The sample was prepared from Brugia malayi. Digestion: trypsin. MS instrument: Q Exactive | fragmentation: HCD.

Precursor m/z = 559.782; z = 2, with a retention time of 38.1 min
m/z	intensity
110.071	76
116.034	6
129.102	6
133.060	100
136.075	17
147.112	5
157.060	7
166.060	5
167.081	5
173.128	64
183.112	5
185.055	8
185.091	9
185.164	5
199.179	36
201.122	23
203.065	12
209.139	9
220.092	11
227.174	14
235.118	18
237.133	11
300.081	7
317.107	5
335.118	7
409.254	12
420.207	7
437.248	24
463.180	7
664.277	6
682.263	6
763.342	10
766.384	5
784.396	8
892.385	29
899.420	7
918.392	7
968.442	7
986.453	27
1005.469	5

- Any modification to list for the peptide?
  No, nothing to report.

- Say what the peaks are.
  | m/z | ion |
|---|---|
| 147.112 | y1 +K |
| 420.207 | y4 +SGE |
| 664.277 | y6 +DE |
| 763.342 | y7 +V |
| 892.385 | y8 +E |
| 1005.469 | y9 +I |
| 227.174 | b2 +II |
| 129.102 | y1-H2O |
| 199.179 | a2 |

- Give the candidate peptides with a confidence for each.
  IIEVDESGEK - almost certain

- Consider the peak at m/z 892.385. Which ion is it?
  It is y8 at m/z 892.385: the last 8 residues (EVDESGEK), charge 1+.

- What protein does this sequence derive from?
  Bm5308 (Bm5308, A0A0H5S448), residues 71 to 80.

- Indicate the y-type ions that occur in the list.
  y1, y4, y6, y7, y8 and y9.

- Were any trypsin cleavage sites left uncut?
  No missed sites.